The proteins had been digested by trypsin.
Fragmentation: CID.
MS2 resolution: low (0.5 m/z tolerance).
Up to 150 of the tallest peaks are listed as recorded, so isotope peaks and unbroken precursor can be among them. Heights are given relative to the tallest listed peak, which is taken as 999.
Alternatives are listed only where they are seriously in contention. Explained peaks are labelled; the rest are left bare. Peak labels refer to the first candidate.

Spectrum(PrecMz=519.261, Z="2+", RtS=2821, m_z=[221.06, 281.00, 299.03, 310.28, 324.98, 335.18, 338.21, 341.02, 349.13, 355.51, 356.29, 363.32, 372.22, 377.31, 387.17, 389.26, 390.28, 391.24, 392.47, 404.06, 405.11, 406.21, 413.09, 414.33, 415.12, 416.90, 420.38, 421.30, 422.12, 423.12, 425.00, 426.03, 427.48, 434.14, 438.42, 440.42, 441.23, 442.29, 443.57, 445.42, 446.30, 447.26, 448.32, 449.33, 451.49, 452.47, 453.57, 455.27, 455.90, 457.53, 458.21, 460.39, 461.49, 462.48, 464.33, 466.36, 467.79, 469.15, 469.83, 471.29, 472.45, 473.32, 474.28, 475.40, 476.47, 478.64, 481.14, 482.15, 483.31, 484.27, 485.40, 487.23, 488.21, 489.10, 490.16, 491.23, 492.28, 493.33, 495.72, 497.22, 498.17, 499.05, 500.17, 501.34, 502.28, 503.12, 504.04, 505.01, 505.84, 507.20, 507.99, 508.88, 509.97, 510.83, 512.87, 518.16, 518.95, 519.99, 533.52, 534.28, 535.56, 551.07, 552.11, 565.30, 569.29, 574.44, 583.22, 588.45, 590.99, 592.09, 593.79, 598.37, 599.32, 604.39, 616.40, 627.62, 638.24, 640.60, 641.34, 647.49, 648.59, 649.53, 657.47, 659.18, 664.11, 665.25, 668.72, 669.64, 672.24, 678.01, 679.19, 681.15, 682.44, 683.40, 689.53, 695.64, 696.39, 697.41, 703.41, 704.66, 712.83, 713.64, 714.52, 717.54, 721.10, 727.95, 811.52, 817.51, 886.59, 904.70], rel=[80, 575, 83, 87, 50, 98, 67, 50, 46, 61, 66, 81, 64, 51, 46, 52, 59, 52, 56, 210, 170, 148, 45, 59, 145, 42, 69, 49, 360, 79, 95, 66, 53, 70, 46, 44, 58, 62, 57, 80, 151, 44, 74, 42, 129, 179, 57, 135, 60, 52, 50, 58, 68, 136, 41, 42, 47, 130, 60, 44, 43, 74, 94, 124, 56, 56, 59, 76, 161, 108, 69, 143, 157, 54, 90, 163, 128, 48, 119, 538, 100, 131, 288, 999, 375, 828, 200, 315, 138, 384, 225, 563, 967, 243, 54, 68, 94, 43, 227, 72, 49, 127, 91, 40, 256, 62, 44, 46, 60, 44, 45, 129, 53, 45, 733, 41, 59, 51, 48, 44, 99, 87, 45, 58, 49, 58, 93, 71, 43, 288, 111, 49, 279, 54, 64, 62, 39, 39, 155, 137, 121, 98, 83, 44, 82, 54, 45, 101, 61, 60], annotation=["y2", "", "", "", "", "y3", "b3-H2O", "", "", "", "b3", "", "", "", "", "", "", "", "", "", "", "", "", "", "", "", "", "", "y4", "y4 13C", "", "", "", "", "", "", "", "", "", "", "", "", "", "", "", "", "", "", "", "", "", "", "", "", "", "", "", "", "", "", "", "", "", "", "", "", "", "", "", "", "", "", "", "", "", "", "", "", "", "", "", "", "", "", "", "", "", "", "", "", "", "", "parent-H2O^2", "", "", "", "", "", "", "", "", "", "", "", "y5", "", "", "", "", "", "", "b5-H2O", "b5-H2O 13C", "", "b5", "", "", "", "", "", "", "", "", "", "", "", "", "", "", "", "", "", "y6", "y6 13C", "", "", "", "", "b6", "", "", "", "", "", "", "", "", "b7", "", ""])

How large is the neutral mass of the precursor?
Multiplying (m/z − 1.00728) by 2 gives a neutral mass of 1036.507 Da.

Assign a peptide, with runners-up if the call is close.
ELILFSNSD - secure

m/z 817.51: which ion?
m/z: 817.51 | Ion: b7 | Description: the first 7 residues (ELILFSN), charge 1+

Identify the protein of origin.
DNA topoisomerase 2-alpha (TOP2A, P11388), residues 702 to 710 (not unique: other genes encoding it, 1).